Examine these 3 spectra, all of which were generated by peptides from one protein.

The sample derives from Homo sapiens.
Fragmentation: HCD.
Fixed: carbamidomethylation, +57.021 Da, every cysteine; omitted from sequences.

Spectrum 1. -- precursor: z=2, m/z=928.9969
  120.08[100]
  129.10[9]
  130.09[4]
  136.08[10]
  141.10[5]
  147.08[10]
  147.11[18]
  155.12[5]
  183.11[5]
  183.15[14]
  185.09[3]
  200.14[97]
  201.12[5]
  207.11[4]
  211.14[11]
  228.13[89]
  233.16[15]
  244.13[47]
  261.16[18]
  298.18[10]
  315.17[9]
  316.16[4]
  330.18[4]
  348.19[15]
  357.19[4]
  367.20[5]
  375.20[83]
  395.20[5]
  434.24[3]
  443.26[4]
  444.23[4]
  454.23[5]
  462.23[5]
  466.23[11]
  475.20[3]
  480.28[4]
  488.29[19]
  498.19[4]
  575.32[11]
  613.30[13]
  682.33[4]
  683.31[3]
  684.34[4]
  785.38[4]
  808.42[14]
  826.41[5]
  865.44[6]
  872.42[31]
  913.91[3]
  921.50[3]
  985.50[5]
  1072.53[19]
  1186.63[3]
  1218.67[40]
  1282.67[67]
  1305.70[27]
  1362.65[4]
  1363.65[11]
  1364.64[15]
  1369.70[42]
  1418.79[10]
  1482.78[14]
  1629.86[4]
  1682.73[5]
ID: NIFLSPLSISTAFAM(+15.99)TK (99%)
Peak labels: 120.08 (Imm-F), 129.10 (y1-H2O), 130.09 (y1-NH3), 147.11 (y1), 183.11 (int LS-H2O), 183.15 (int PL-CO), 185.09 (int SP), 200.14 (a2), 201.12 (int LS), 211.14 (int PL), 228.13 (b2), 233.16 (int IF-CO), 261.16 (int IF), 298.18 (int LSP), 330.18 (int FLS-H2O), 348.19 (int FLS), 357.19 (b3-H2O), 375.20 (b3), 395.20 (y3), 466.23 (y4), 488.29 (b4), 575.32 (b5), 613.30 (y5), 684.34 (y6), 785.38 (y7), 808.42 (y8-CH4SO), 872.42 (y8), 921.50 (y9-CH4SO), 985.50 (y9), 1072.53 (y10), 1218.67 (y12-CH4SO), 1282.67 (y12), 1305.70 (y13-CH4SO), 1369.70 (y13), 1418.79 (y14-CH4SO), 1482.78 (y14), 1629.86 (y15)

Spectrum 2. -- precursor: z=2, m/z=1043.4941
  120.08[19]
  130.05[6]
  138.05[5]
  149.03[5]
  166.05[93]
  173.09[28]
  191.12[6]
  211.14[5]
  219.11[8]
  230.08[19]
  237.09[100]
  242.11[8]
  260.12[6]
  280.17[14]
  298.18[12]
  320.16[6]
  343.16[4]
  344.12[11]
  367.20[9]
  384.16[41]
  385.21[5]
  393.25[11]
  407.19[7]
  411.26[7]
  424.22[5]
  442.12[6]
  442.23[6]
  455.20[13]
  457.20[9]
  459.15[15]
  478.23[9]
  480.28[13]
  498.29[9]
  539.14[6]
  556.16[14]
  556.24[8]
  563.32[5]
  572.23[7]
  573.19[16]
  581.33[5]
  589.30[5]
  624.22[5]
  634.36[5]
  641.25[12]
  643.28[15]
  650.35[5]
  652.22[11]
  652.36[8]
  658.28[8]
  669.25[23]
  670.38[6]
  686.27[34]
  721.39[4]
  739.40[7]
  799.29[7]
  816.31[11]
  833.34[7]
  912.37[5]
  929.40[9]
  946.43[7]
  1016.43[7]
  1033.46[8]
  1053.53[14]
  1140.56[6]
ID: NDNDNIFLSPLSISTAFAM(+15.99) (99%)
Peak labels: 120.08 (Imm-F), 166.05 (y1), 173.09 (y2-CH4SO), 191.12 (int AF-CO), 211.14 (int PL), 219.11 (int AF), 230.08 (b2), 237.09 (y2), 242.11 (int STA-H2O), 260.12 (int STA), 280.17 (int LSP-H2O), 298.18 (int LSP), 320.16 (y3-CH4SO), 343.16 (int DNI), 344.12 (b3), 384.16 (y3), 385.21 (int SPLS), 407.19 (int STAF), 411.26 (int LSPL), 442.12 (b4-NH3), 455.20 (y4), 457.20 (int NDNI), 459.15 (b4), 498.29 (int PLSIS), 556.16 (b5-NH3), 556.24 (y5), 573.19 (b5), 643.28 (y6), 658.28 (a6), 669.25 (b6-NH3), 686.27 (b6), 816.31 (b7-NH3), 833.34 (b7), 929.40 (b8-NH3), 946.43 (b8), 1016.43 (b9-NH3), 1033.46 (b9), 1053.53 (y10), 1140.56 (y11)

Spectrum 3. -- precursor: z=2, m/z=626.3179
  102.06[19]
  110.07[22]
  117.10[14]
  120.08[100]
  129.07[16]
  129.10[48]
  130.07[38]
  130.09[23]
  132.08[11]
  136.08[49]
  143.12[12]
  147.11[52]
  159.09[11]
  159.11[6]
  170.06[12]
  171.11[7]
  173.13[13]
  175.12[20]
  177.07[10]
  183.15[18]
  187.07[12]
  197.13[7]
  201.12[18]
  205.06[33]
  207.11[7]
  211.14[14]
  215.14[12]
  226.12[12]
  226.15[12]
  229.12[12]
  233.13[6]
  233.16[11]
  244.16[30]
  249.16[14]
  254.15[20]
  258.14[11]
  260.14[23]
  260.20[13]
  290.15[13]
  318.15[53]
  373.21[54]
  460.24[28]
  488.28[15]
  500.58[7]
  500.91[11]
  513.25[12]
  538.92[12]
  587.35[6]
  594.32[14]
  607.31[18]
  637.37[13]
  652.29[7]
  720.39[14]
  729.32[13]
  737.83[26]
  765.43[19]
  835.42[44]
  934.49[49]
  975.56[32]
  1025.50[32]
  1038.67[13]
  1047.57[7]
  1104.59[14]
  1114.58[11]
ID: M(+15.99)GLVDLFSPEK (99%)
Peak labels: 102.06 (Imm-E), 120.08 (Imm-F), 129.10 (y1-H2O), 130.09 (y1-NH3), 143.12 (int GL-CO), 147.11 (y1), 171.11 (int GL), 177.07 (a2), 201.12 (int DL-CO), 205.06 (b2), 229.12 (int DL), 254.15 (b3-CH4SO), 258.14 (y2-H2O), 290.15 (a3), 318.15 (b3), 373.21 (y3), 460.24 (y4), 594.32 (precursor-CH4SO^2), 607.31 (y5), 720.39 (y6), 835.42 (y7), 934.49 (y8), 1047.57 (y9), 1104.59 (y10)

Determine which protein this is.
Antithrombin-III (SERPINC1, P01008).

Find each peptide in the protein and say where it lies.
NDNDNIFLSPLSISTAFAM (103-121), NIFLSPLSISTAFAMTK (107-123), MGLVDLFSPEK (370-380).

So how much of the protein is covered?
Covered: 32 of 464 residues = 7%.